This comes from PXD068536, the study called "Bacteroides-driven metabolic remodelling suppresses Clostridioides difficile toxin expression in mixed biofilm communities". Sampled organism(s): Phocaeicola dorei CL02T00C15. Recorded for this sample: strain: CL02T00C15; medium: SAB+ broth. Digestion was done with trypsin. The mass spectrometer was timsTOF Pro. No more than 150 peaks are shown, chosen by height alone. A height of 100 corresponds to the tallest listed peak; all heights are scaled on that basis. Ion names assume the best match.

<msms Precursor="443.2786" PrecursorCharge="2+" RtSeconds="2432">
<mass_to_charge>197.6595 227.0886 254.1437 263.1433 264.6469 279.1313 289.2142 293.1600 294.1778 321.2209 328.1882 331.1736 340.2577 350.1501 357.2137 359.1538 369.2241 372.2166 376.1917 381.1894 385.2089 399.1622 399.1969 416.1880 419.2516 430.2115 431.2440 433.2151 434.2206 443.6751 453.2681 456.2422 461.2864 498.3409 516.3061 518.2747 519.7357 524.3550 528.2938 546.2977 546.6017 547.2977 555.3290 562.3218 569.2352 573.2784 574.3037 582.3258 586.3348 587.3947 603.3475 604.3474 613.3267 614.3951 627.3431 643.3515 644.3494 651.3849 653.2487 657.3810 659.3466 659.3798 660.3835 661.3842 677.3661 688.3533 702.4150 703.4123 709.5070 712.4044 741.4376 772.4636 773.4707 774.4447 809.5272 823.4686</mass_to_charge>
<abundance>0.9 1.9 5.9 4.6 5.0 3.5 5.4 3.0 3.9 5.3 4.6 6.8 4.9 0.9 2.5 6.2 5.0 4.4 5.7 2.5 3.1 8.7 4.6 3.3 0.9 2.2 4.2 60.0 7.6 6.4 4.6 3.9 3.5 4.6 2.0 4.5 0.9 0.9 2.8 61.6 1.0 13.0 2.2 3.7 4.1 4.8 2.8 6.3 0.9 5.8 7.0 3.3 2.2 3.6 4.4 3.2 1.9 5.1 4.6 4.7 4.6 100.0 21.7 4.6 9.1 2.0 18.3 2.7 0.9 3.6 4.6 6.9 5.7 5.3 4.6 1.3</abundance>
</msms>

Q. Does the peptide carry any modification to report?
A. No, there is none to report.

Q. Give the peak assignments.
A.
  264.6469 y6-H2O^2
  340.2577 b3
  376.1917 y4
  416.1880 y5-NH3
  433.2151 y5
  434.2206 y5 isotope
  546.2977 y6
  547.2977 y6 isotope
  659.3798 y7
  660.3835 y7 isotope
  661.3842 y7 2nd isotope
  772.4636 y8
  773.4707 y8 isotope

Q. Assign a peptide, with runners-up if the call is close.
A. LLLLGSGGR 99%

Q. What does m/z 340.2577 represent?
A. m/z 340.2577 is identified as b3, representing the first 3 residues (LLL), charge 1+.

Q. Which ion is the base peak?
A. The ion observed at m/z 659.3798 is y7. It represents the last 7 residues (LLGSGGR), charge 1+.

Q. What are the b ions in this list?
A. b3.

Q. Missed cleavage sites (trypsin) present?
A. No missed sites.